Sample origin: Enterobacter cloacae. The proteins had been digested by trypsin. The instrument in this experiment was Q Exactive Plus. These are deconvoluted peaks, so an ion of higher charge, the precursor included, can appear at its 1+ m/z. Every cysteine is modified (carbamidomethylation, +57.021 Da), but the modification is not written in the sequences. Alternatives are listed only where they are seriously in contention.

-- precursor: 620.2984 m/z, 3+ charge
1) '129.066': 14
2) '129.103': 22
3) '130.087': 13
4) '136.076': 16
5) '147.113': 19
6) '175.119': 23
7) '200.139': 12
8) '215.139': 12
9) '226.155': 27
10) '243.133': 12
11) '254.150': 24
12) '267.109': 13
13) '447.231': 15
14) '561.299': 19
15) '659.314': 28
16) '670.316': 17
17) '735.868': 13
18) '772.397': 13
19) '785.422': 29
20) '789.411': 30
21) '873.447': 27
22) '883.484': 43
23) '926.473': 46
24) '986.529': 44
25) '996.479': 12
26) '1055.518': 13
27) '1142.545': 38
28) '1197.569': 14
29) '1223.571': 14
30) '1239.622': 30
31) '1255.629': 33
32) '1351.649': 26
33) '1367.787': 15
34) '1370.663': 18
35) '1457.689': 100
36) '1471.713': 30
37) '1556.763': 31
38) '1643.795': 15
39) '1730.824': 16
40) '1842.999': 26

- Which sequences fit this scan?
  GASSVSDLSEHIDSAVER (99%)

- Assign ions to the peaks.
  129.066 b2, 175.119 y1, 267.109 int EH, 561.299 y5, 789.411 y7, 926.473 y8, 1055.518 y9, 1142.545 y10, 1255.629 y11, 1370.663 y12, 1457.689 y13, 1556.763 y14, 1643.795 y15, 1730.824 y16